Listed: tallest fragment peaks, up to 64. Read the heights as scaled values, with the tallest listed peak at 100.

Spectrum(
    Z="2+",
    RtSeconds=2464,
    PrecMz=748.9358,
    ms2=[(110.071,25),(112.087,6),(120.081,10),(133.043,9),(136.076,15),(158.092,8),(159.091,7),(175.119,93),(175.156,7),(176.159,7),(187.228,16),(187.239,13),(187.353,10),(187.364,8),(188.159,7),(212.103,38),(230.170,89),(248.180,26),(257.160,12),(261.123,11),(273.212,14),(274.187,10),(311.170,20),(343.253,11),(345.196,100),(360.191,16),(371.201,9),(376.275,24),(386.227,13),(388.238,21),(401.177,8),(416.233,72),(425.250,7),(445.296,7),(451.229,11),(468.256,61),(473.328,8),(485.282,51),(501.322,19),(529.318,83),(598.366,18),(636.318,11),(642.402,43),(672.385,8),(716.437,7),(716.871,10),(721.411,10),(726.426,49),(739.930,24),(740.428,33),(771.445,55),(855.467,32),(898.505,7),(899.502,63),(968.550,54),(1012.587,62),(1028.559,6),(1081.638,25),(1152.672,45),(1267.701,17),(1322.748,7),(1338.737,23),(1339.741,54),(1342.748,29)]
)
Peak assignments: 175.119 is y1 +R, 274.187 is y2 +V, 485.282 is y4 +PN, 598.366 is y5 +L, 726.426 is y6 +Q, 855.467 is y7 +E, 968.550 is y8 +L, 1081.638 is y9 +I, 1152.672 is y10 +A, 345.196 is b1 +[TMT6plex]-D, 416.233 is b2 +A, 529.318 is b3 +I, 642.402 is b4 +L, 771.445 is b5 +E, 899.502 is b6 +Q, 1012.587 is b7 +L, 1322.748 is b10 +PNV, 158.092 is y1-NH3, 257.160 is y2-NH3, 371.201 is y3-NH3, 468.256 is y4-NH3, 501.322 is a3, 739.930 is p-H2O^2, 740.428 is p-NH3^2, 212.103 is internal PN, 311.170 is internal PNV, 112.087 is R-NH3 immonium, 230.170 is whole tag
Putative IDs: {"[TMT6plex]-DAILEQLPNVR": "99%"}
Mods: a TMT 6/10/11-plex tag on the N-terminus
Elemental formula: C63[13C]4H114N17[15N]O20
Theoretical neutral mass: 1495.8561 Da
Bond coverage: 9 of 10
Observed mass: 1495.857 Da
Residues whose order the peaks leave open: P8-N9

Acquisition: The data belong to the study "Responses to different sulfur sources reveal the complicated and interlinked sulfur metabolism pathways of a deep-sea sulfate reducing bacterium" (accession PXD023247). Sample source (organism): Oceanidesulfovibrio marinus. Proteolytic enzyme: trypsin. The spectra come from Q Exactive Plus, and fragmentation was by HCD.